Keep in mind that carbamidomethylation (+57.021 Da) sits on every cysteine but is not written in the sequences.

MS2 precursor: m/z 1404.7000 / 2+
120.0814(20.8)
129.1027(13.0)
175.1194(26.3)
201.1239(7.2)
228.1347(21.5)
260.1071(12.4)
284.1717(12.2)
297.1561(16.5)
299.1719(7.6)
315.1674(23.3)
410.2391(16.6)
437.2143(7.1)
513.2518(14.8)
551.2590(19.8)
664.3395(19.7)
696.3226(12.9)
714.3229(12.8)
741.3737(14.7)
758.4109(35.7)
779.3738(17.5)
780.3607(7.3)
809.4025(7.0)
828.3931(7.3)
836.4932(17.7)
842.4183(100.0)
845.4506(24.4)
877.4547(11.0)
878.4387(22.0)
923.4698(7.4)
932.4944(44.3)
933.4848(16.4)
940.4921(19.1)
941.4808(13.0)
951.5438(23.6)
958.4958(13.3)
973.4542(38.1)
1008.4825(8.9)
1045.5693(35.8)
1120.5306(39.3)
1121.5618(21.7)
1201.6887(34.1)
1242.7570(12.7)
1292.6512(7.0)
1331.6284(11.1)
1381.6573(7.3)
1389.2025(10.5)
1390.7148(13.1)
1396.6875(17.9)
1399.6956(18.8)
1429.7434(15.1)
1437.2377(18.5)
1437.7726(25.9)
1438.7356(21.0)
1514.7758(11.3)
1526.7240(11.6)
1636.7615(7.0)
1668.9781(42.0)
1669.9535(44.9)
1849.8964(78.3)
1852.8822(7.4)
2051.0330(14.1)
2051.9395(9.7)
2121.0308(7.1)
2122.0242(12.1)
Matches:
#1 LNSIMQASLPVQEYLFMPFDQAHK isolated at M+1 - 90%
Elemental formula: C128H195N31O36S2 | Intensity explained: 39% | Backbone bonds with an ion: 9 of 23 | Protein match: THO complex subunit 5 (THOC5, Q13769) | Location: 233-256 | Species: Homo sapiens | Measured neutral mass: 2807.385 Da (M+1 peak) | Order not shown by the fragments: L1-N2, I4-Q6, A7-L9, P10-E13, Y14-L15, P18-A22, H23-K24
What each peak is:
| m/z | ion |
|---|---|
| 284.1717 | y2 |
| 842.4183 | y7 |
| 973.4542 | y8 |
| 1120.5306 | y9 |
| 1396.6875 | y11 |
| 1849.8964 | y15 |
| 2121.0308 | y18 |
| 228.1347 | b2 |
| 315.1674 | b3 |
| 958.4958 | b9 |
| 129.1027 | y1-H2O |
| 1636.7615 | y13-NH3 |
| 297.1561 | b3-H2O |
| 410.2391 | b4-H2O |
| 741.3737 | b7-NH3 |
| 828.3931 | b8-NH3 |
| 940.4921 | b9-H2O |
| 941.4808 | b9-NH3 |
| 120.0814 | F immonium |
| 2122.0242 | y18 M+1 |

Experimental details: The material is from Homo sapiens. Recorded for this sample: run type: fraction series; strain: HEK293; material: cells; dose: 250 µg peptide; fraction: 04. The sample was digested using trypsin. The peptide ions were fragmented by HCD.